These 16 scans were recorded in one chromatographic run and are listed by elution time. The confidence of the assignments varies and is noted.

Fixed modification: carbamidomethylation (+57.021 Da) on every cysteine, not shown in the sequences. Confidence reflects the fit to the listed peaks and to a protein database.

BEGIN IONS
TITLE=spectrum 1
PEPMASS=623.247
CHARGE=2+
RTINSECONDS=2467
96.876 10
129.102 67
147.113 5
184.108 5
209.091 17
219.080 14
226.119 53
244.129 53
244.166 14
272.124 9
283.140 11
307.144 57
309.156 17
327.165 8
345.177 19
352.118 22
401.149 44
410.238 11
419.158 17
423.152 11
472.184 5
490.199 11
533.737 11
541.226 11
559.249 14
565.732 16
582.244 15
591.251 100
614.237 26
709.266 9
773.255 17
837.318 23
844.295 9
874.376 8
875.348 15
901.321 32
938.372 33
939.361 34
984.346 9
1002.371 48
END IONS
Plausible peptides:
1. DKTGAGM[Oxidation]M[Oxidation]DCK (90%)
Residues whose order the peaks leave open: G6-D9
What each peak is:
* 147.113 = y1 +K
* 307.144 = y2 +C
* 773.255 = y6
* 844.295 = y7 +A
* 901.321 = y8 +G
* 1002.371 = y9 +T
* 565.732 = y10²⁺ +K
* 244.129 = b2 +DK
* 345.177 = b3 +T
* 939.361 = b9
* 129.102 = y1-H2O
* 709.266 = y6-CH4SO
* 837.318 = y8-CH4SO
* 938.372 = y9-CH4SO
* 984.346 = y9-H2O
* 533.737 = y10-CH4SO²⁺
* 226.119 = b2-H2O
* 327.165 = b3-H2O
* 591.251 = prec-CH4SO²⁺
* 614.237 = prec-H2O²⁺

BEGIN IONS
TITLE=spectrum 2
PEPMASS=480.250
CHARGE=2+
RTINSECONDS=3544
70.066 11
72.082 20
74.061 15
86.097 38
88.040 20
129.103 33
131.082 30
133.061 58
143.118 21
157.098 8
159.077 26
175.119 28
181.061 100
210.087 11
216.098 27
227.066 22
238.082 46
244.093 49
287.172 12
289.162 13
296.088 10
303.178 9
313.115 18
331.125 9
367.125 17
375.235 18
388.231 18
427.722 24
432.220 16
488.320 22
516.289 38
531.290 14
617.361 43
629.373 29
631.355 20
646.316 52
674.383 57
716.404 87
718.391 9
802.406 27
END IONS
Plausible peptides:
1. DQSLQVNR (99%)
Residues whose order the peaks leave open: D1-Q2
What each peak is:
* 175.119 = y1 +R
* 289.162 = y2 +N
* 388.231 = y3 +V
* 516.289 = y4 +Q
* 629.373 = y5 +L
* 716.404 = y6 +S
* 244.093 = b2 +DQ
* 331.125 = b3 +S
* 227.066 = b2-NH3
* 313.115 = b3-H2O
* 88.040 = a1
* 216.098 = a2
* 72.082 = imm(V)
* 86.097 = imm(L/I)
Another precursor seems to contribute: SAGVDVEAGR (2+, m/z 480.74): b2 159.077, y3 303.178, y4 432.220, y5 531.290, y6 646.316, y8 802.406

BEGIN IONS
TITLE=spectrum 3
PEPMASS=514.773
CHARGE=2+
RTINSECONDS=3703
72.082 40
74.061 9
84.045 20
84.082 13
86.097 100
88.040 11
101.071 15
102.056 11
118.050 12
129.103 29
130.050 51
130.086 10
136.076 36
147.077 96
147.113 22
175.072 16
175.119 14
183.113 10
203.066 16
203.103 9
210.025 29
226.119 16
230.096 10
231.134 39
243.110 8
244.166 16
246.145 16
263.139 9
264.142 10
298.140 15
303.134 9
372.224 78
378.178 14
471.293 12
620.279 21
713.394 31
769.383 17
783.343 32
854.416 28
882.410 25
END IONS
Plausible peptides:
1. DSLNQVPQK (99%)
Residues whose order the peaks leave open: D1-S2, N4-Q5, P7-Q8
What each peak is:
* 147.113 = y1 +K
* 372.224 = y3 +PQ
* 471.293 = y4 +V
* 713.394 = y6 +NQ
* 203.066 = b2 +DS
* 129.103 = y1-H2O
* 130.086 = y1-NH3
* 298.140 = b3-H2O
* 88.040 = a1
* 175.072 = a2
* 72.082 = imm(V)
* 84.045 = imm(Q-NH3)
* 84.082 = imm(K-NH3)
* 86.097 = imm(L/I)
* 101.071 = imm(Q)

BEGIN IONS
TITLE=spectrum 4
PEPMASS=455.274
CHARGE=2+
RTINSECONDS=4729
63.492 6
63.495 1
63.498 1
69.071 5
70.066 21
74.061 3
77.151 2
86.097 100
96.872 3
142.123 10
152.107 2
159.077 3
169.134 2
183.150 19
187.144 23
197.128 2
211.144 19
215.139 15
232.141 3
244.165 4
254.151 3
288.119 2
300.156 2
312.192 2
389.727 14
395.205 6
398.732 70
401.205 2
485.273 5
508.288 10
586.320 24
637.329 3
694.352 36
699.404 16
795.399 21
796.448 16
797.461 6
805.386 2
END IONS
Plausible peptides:
1. IPLTGPSPK (99%)
Residues whose order the peaks leave open: G5-S7, P8-K9
What each peak is:
* 244.165 = y2 +PK
* 485.273 = y5 +GPS
* 586.320 = y6 +T
* 699.404 = y7 +L
* 398.732 = y8²⁺ +P
* 211.144 = b2 +IP
* 389.727 = y8-H2O²⁺
* 183.150 = a2
* 159.077 = int. TG
* 312.192 = int. PLT
* 70.066 = imm(P)
* 74.061 = imm(T)
* 86.097 = imm(L/I)
Another precursor seems to contribute: ITGELYGR (2+, m/z 454.75): b2 215.139, y2 232.141, y3 395.205, b4 401.205, y4 508.288, y5 637.329, y6 694.352, y7 795.399

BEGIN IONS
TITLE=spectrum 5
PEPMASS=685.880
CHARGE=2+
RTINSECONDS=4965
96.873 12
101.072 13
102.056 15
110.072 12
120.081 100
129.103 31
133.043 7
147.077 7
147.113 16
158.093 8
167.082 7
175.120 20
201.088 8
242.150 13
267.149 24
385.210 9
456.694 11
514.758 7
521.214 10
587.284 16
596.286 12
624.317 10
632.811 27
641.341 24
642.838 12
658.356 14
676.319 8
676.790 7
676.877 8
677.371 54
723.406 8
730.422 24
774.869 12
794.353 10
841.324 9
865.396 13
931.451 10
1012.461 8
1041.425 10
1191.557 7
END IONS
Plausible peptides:
1. RLQQDSIQLGGR (60%)
What each peak is:
* 175.120 = y1 +R
* 730.422 = y7
* 641.341 = b5
* 158.093 = y1-NH3
* 624.317 = b5-NH3
* 676.877 = prec-H2O²⁺
* 677.371 = prec-NH3²⁺
* 101.072 = imm(Q)

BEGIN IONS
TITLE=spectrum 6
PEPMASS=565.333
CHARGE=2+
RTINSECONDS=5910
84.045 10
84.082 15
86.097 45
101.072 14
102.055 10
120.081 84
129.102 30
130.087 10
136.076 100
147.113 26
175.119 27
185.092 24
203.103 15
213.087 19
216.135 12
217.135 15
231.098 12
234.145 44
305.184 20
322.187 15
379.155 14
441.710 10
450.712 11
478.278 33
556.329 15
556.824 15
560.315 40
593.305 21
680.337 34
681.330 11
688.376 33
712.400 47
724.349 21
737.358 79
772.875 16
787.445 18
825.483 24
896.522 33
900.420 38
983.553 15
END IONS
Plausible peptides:
1. RIEALEIASK (90%)
Residues whose order the peaks leave open: R1-E6
What each peak is:
* 147.113 = y1 +K
* 234.145 = y2 +S
* 305.184 = y3 +A
* 712.400 = b6
* 825.483 = b7 +I
* 896.522 = b8 +A
* 983.553 = b9 +S
* 129.102 = y1-H2O
* 130.087 = y1-NH3
* 216.135 = y2-H2O
* 322.187 = y6-NH3²⁺
* 478.278 = y9-H2O²⁺
* 556.329 = prec-H2O²⁺
* 556.824 = prec-NH3²⁺
* 84.045 = imm(E-H2O)
* 84.082 = imm(K-NH3)
* 86.097 = imm(L/I)
* 102.055 = imm(E)
Another precursor seems to contribute: ETYGSDGVFR (2+, m/z 565.76): y1 175.119, b2 231.098, y5 593.305, y6 680.337, y7 737.358, y8 900.420

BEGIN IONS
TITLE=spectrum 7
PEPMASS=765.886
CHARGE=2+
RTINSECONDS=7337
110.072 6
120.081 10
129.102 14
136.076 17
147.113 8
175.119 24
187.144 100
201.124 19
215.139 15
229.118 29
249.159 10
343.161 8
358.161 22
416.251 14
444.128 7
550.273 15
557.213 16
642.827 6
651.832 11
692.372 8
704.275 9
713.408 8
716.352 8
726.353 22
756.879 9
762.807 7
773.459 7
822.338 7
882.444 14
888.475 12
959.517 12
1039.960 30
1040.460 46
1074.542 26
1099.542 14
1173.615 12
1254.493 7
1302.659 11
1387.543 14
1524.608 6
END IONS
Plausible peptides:
1. VEEVDADLEDLKR (99%)
Residues whose order the peaks leave open: L8-K12
What each peak is:
* 175.119 = y1 +R
* 773.459 = y6
* 888.475 = y7 +D
* 959.517 = y8 +A
* 1074.542 = y9 +D
* 1173.615 = y10 +V
* 1302.659 = y11 +E
* 651.832 = y11²⁺
* 716.352 = y12²⁺ +E
* 229.118 = b2 +VE
* 358.161 = b3 +E
* 642.827 = y11-H2O²⁺
* 201.124 = a2
* 756.879 = prec-H2O²⁺

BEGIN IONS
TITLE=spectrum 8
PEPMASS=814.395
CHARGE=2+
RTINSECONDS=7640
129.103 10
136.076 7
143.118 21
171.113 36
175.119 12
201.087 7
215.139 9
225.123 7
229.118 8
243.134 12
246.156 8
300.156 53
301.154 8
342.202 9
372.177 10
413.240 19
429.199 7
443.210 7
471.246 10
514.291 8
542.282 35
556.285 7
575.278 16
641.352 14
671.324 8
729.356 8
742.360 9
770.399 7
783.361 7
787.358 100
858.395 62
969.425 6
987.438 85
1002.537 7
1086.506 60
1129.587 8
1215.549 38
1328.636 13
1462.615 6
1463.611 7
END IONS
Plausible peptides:
1. AVELEVEAPDAEEAR (99%)
Residues whose order the peaks leave open: A1-V2, P9-D10, A11-E13
What each peak is:
* 175.119 = y1 +R
* 246.156 = y2 +A
* 575.278 = y5 +AEE
* 787.358 = y7 +PD
* 858.395 = y8 +A
* 987.438 = y9 +E
* 1086.506 = y10 +V
* 1215.549 = y11 +E
* 1328.636 = y12 +L
* 171.113 = b2 +AV
* 300.156 = b3 +E
* 413.240 = b4 +L
* 542.282 = b5 +E
* 641.352 = b6 +V
* 770.399 = b7 +E
* 969.425 = y9-H2O
* 143.118 = a2
* 201.087 = int. EA
* 215.139 = int. EL-CO
* 225.123 = int. EL-H2O
* 229.118 = int. VE
* 243.134 = int. EL
* 342.202 = int. VEL
* 372.177 = int. ELE
* 429.199 = int. EVEA
* 471.246 = int. VELE

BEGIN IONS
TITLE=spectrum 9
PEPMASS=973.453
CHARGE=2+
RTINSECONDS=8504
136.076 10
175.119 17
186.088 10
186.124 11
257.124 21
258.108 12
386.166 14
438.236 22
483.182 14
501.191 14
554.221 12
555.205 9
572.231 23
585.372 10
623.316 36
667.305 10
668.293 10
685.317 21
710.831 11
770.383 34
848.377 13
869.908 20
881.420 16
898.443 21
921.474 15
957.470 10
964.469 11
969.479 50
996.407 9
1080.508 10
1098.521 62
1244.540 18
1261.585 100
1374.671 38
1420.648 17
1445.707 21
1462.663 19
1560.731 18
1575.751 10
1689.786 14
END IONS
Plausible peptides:
1. AGQEDALYEAQFGQYQK (99%)
Residues whose order the peaks leave open: A1-Q3, G13-Q14, Y15-K17
What each peak is:
* 438.236 = y3 +YQK
* 623.316 = y5 +GQ
* 770.383 = y6 +F
* 898.443 = y7 +Q
* 969.479 = y8 +A
* 1098.521 = y9 +E
* 1261.585 = y10 +Y
* 1374.671 = y11 +L
* 1445.707 = y12 +A
* 1560.731 = y13 +D
* 1689.786 = y14 +E
* 257.124 = b3 +AGQ
* 386.166 = b4 +E
* 501.191 = b5 +D
* 572.231 = b6 +A
* 685.317 = b7 +L
* 848.377 = b8 +Y
* 881.420 = y7-NH3
* 1080.508 = y9-H2O
* 483.182 = b5-H2O
* 554.221 = b6-H2O
* 555.205 = b6-NH3
* 667.305 = b7-H2O
* 668.293 = b7-NH3
* 186.088 = int. GQ
* 258.108 = int. QE
* 136.076 = imm(Y)

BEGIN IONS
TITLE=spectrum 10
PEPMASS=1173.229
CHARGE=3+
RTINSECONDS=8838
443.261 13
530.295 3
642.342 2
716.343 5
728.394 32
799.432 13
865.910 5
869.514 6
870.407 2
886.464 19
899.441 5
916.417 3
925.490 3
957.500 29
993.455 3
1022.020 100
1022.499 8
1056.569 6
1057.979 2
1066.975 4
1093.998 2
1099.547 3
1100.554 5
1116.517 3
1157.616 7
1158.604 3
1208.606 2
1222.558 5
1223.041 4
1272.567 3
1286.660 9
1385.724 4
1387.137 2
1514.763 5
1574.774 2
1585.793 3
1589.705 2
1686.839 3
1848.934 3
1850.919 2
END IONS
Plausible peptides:
1. AADPKDTTVTDENTETAATAEVETVASAPTSPAQK (90%)
Residues whose order the peaks leave open: A1-V9, T10-A18, P29-T30, P32-K35
What each peak is:
* 443.261 = y4
* 530.295 = y5 +S
* 728.394 = y7 +PT
* 799.432 = y8 +A
* 886.464 = y9 +S
* 957.500 = y10 +A
* 1056.569 = y11 +V
* 1157.616 = y12 +T
* 1286.660 = y13 +E
* 1385.724 = y14 +V
* 1514.763 = y15 +E
* 1585.793 = y16 +A
* 1686.839 = y17 +T
* 899.441 = b9
* 916.417 = b18²⁺
* 1066.975 = b21²⁺ +TAE
* 1116.517 = b22²⁺ +V
* 993.455 = b20-H2O²⁺
* 1057.979 = b21-H2O²⁺
* 1222.558 = b24-H2O²⁺
* 1223.041 = b24-NH3²⁺
* 1272.567 = b25-NH3²⁺
* 1387.137 = b28-NH3²⁺
* 642.342 = int. PKDTTV

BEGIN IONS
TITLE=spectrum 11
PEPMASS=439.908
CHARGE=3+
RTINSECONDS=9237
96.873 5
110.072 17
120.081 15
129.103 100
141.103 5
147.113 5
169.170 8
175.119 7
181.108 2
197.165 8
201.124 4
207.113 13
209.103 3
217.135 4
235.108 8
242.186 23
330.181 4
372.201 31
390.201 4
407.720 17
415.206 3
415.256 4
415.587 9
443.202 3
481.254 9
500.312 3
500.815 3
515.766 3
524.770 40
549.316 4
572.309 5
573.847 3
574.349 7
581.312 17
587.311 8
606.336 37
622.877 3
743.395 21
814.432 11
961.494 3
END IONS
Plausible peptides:
1. LGVSTQASQASLR (40%)
What each peak is:
* 175.119 = y1 +R
* 961.494 = y9
* 481.254 = y9²⁺
* 524.770 = y10²⁺ +S
* 515.766 = y10-H2O²⁺
* 242.186 = a3

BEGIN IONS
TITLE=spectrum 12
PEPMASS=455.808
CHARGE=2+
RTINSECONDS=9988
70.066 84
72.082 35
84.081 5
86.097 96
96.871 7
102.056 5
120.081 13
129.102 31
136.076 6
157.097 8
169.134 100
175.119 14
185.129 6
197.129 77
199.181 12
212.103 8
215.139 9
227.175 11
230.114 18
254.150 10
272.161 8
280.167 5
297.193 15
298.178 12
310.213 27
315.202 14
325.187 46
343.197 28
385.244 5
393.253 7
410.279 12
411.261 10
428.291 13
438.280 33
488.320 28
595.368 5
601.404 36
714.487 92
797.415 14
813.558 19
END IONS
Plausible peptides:
1. PVLSLIIR (65%)
2. PLVSLIIR (5%)
Two adjacent residues could be the other way round.
What each peak is under the best match:
* 175.119 = y1 +R
* 601.404 = y5
* 714.487 = y6 +L
* 813.558 = y7 +V
* 197.129 = b2 +PV
* 310.213 = b3 +L
* 169.134 = a2
* 199.181 = int. LI-CO
* 227.175 = int. LI
* 70.066 = imm(P)
* 72.082 = imm(V)
* 86.097 = imm(L/I)

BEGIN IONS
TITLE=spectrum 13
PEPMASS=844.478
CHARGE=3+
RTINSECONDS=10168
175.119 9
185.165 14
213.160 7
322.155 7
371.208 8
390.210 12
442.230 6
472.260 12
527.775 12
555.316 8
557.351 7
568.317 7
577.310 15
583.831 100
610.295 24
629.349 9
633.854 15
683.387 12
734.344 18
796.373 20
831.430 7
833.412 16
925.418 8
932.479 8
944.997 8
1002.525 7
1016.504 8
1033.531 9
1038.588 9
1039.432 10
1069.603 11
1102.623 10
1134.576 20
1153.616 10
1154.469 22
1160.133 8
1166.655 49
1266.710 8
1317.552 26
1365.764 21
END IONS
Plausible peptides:
1. LVDPVGQHAHVLVPPDQLSLAIGR (90%)
Residues whose order the peaks leave open: L1-V2, P4-H10, P15-G23
What each peak is:
* 175.119 = y1 +R
* 1069.603 = y10
* 1166.655 = y11 +P
* 583.831 = y11²⁺
* 1102.623 = y21²⁺
* 1160.133 = y22²⁺ +D
* 213.160 = b2 +LV
* 527.775 = b10²⁺
* 1153.616 = b11 +V
* 577.310 = b11²⁺
* 633.854 = b12²⁺ +L
* 1365.764 = b13 +V
* 683.387 = b13²⁺
* 185.165 = a2

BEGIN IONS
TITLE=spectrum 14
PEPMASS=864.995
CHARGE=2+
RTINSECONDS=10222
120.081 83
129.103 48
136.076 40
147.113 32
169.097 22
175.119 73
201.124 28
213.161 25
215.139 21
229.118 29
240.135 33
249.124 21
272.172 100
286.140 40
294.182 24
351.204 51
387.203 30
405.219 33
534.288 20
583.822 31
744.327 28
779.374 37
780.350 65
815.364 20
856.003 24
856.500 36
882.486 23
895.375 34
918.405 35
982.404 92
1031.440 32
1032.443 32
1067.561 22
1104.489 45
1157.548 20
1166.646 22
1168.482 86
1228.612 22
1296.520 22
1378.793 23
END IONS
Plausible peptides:
1. RPFVVAPDGQVLVGFK (90%)
Residues whose order the peaks leave open: R1-D8, G9-Q10, L12-V13
What each peak is:
* 147.113 = y1 +K
* 294.182 = y2 +F
* 351.204 = y3 +G
* 882.486 = b8
* 1067.561 = b10 +GQ
* 534.288 = b10²⁺
* 1166.646 = b11 +V
* 583.822 = b11²⁺
* 1378.793 = b13 +LV
* 129.103 = y1-H2O
* 120.081 = imm(F)

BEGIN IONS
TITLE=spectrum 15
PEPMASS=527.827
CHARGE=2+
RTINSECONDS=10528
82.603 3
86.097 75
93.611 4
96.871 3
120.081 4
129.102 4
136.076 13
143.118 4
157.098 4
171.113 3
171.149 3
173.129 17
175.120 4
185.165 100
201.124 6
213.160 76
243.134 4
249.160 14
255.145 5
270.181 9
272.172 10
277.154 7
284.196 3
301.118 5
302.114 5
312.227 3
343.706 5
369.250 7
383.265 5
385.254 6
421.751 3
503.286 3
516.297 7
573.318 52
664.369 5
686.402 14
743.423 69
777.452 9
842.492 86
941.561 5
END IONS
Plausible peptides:
1. LVVGLGMLPR (99%)
Residues whose order the peaks leave open: none
What each peak is:
* 175.120 = y1 +R
* 272.172 = y2 +P
* 385.254 = y3 +L
* 516.297 = y4 +M
* 573.318 = y5 +G
* 686.402 = y6 +L
* 343.706 = y6²⁺
* 743.423 = y7 +G
* 842.492 = y8 +V
* 421.751 = y8²⁺
* 941.561 = y9 +V
* 213.160 = b2 +LV
* 312.227 = b3 +V
* 369.250 = b4 +G
* 255.145 = y2-NH3
* 185.165 = a2
* 129.102 = int. VG-CO
* 143.118 = int. GL-CO
* 157.098 = int. VG
* 171.113 = int. GL
* 270.181 = int. VGL
* 86.097 = imm(L/I)

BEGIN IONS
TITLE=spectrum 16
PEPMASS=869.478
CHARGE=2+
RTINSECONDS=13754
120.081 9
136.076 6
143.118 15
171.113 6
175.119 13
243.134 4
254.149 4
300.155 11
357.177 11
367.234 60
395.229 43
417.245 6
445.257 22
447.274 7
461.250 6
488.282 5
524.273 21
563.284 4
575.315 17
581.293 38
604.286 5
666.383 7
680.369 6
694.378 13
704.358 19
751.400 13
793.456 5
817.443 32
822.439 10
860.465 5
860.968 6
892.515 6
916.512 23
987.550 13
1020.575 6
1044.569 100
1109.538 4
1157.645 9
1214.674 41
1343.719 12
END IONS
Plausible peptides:
1. [Gln->pyro-Glu]-QLGIEGIGAVLESALER (99%)
Residues whose order the peaks leave open: Q1-I4, L15-E16
What each peak is:
* 175.119 = y1 +R
* 417.245 = y3 +LE
* 488.282 = y4 +A
* 575.315 = y5 +S
* 704.358 = y6 +E
* 817.443 = y7 +L
* 916.512 = y8 +V
* 987.550 = y9 +A
* 1044.569 = y10 +G
* 1157.645 = y11 +I
* 1214.674 = y12 +G
* 1343.719 = y13 +E
* 395.229 = b4
* 524.273 = b5 +E
* 581.293 = b6 +G
* 694.378 = b7 +I
* 751.400 = b8 +G
* 822.439 = b9 +A
* 563.284 = b6-H2O
* 254.149 = a3
* 367.234 = a4
* 666.383 = a7
* 860.465 = prec-H2O²⁺
* 860.968 = prec-NH3²⁺
* 143.118 = int. LG-CO
* 171.113 = int. LG
* 243.134 = int. IE
* 300.155 = int. GIE
* 357.177 = int. GIEG

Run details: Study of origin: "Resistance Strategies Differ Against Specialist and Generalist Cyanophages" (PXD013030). Sample details: organism: Synechococcus; treatment: cyanophage infection. Enzyme used for proteolysis: trypsin. Peptides were fragmented with HCD and the spectra were recorded on Q Exactive.